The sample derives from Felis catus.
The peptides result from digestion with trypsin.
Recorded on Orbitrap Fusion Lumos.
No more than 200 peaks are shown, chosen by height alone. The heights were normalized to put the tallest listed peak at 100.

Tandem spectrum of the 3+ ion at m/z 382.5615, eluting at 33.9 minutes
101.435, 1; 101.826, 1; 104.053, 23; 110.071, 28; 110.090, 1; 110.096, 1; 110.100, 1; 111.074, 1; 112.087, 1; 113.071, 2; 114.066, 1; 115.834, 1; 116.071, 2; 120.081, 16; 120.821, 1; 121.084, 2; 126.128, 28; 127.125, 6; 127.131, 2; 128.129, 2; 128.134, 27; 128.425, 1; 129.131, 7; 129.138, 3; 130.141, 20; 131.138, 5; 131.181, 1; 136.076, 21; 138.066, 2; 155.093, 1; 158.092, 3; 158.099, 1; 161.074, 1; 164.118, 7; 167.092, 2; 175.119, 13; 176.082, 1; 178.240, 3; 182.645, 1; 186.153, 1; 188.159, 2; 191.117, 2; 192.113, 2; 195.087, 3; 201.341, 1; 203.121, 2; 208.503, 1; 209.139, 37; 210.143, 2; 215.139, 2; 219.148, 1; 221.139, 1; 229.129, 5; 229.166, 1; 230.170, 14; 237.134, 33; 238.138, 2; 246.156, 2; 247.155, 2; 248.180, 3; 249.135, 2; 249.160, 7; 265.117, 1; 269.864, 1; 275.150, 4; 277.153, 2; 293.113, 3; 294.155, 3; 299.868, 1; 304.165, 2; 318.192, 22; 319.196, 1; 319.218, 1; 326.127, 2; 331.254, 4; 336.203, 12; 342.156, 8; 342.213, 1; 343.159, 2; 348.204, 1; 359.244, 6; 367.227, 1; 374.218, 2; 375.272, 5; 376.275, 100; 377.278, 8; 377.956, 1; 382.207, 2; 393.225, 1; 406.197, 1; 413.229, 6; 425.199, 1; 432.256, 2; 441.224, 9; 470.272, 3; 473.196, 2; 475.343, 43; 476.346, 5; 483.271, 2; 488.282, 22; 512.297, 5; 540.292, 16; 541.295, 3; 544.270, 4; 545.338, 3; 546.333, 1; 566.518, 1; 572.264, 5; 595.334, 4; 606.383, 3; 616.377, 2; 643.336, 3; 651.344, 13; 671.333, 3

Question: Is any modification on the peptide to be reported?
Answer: Yes - a TMT 6/10/11-plex tag on K8.

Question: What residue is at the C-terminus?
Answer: K (lysine).

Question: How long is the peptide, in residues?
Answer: Length: 8 residues.

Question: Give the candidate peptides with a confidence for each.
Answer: HVVFGMVK(tmt) (very high, 99%)

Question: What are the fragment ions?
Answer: y_1 = 376.28, y_2 = 475.34, y_3 = 606.38, b_2 = 237.13, b_3 = 336.20, b_4 = 483.27, b_5 = 540.29, b_6 = 671.33, b_3-H2O = 318.19, a_2 = 209.14, a_5 = 512.30, a_6 = 643.34, VFG internal = 304.17, Imm-M = 104.05, Imm-H = 110.07, Imm-F = 120.08, intact tag = 230.17, reporter = 126.13, reporter = 127.13, reporter = 127.13, reporter = 128.13, reporter = 128.13, reporter = 129.13, reporter = 129.14, reporter = 130.14, reporter = 131.14, Imm-F M+1 = 121.08, a_2 M+1 = 210.14, b_2 M+1 = 238.14, b_3-H2O M+1 = 319.20, y_1 M+1 = 377.28, y_2 M+1 = 476.35, b_5 M+1 = 541.30

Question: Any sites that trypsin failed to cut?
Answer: No.